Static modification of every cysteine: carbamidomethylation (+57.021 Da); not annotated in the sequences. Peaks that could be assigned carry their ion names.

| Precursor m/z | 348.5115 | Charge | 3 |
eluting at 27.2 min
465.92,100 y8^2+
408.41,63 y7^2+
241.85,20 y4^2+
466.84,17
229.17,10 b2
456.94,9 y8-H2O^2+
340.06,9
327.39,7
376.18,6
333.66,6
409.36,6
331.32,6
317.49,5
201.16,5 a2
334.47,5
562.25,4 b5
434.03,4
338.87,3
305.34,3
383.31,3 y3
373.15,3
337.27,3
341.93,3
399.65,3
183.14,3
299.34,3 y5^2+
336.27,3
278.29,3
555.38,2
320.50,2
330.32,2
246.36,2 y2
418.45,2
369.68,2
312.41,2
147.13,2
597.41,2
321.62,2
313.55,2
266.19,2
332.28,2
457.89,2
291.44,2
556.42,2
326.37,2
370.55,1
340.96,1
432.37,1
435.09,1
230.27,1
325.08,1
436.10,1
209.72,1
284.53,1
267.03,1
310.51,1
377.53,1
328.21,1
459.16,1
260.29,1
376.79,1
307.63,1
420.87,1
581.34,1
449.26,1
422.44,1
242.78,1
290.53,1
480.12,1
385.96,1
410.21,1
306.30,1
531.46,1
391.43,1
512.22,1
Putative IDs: {"IDAM[Oxidation]DVHVK": "near certain, 98%"}
Explained intensity: 57%
Cleavages seen: 6 of 8
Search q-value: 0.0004
Source protein: Prolow-density lipoprotein receptor-related protein 1 (Lrp1, Q91ZX7)
Organism: Mus musculus
Residues the ladder does not order: A3-M4, V8-K9

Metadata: Sampled organism(s): Mus musculus. Conditions of this sample: run type: fraction series; material: brain; extract: whole proteome, in-gel tryptic digest; fraction: 1. The digestion used trypsin. The instrument in this experiment was LTQ Orbitrap; ions were fragmented by CID. Fragment tolerance: 0.5 m/z.